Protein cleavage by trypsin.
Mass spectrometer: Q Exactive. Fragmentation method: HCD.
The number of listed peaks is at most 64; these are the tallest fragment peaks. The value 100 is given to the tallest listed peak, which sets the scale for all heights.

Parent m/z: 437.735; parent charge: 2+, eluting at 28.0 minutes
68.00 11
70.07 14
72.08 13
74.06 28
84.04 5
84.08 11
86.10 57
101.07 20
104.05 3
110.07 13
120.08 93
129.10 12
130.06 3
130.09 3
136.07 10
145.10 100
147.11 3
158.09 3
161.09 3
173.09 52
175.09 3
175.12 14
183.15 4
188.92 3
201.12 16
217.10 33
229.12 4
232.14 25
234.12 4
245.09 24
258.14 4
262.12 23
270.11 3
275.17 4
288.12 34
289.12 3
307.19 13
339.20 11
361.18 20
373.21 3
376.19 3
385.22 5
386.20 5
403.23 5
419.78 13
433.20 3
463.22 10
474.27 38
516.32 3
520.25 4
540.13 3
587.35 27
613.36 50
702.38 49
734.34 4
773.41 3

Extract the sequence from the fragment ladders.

The precursor ion at m/z 437.735 carries charge 2+, so its neutral mass is 873.455 Da.

The y series goes from the C-terminus, and its starting value is water plus a proton (19.018):
y1 175.12: +156.10 = R
y2 232.14: +57.02 = G
y3 361.18: +129.04 = E
y4 474.27: +113.09 = L/I
y5 587.35: +113.08 = L/I
y6 702.38: +115.03 = D
y7 773.41: +71.03 = A
Taking the last y ion from MH+ leaves 101.05 = T

b fragments, read from the N-terminus, starting with one proton (1.007):
b2 173.09: +172.08 = possibly A + T (order not shown)
b3 288.12: +115.03 = D

The peptide in the match is TADILEGR, at 873.456 Da by calculation. Telling L from I takes more than these masses.

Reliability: confident, 99%
Assigned peaks:
m/z 145.10: a2+
m/z 86.10: imm(L/I)
m/z 173.09: b2+
m/z 702.38: y6+
m/z 474.27: y4+
m/z 288.12: b3+
m/z 74.06: a1+
m/z 587.35: y5+
m/z 232.14: y2+
m/z 361.18: y3+
m/z 201.12: internal DI-CO
m/z 175.12: y1+
m/z 84.04: imm(E-H2O)
m/z 229.12: internal DI
m/z 773.41: y7+
m/z 158.09: y1-NH3+
m/z 270.11: b3-H2O+